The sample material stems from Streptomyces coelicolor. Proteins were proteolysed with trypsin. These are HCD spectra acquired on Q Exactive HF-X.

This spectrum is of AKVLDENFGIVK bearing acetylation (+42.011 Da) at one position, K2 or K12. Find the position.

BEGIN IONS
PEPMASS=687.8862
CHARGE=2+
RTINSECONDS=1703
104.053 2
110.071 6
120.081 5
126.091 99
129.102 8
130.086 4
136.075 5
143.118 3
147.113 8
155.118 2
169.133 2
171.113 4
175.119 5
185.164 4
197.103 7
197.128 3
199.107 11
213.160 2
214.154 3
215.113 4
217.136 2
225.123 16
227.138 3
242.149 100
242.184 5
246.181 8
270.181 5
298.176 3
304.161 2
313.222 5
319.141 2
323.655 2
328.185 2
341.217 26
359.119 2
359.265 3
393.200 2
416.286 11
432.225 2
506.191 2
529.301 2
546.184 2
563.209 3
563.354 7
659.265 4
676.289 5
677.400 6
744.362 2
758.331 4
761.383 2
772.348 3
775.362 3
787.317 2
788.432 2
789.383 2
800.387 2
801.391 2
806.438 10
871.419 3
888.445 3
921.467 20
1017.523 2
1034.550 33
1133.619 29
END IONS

With the modification at K2, the peptide reads AK(ac)VLDENFGIVK. K2, not K12, is consistent with b2 at 242.149, y9 at 1034.550 and y10 at 1133.619.

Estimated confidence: 99%
Interpreted peaks: 242.149: b2; 126.091: imm K(ac)-NH3; 1034.550: y9; 1133.619: y10; 341.217: b3; 921.467: y8; 225.123: b2-NH3; 416.286: y4; 806.438: y7; 147.113: y1; 129.102: y1-H2O; 246.181: y2; 563.354: y5; 677.400: y6; 120.081: imm F; 242.184: int. K(ac)V-CO; 313.222: a3; 270.181: int. K(ac)V; 171.113: int. GI; 130.086: y1-NH3; 185.164: int. VL-CO; 214.154: a2; 143.118: imm K(ac); 359.265: y3; 319.141: int. NFG; 432.225: int. NFGI; 359.119: int. DEN; 213.160: int. VL; 506.191: int. DENF; 328.185: int. VLD; 788.432: y7-H2O; 1017.523: y9-NH3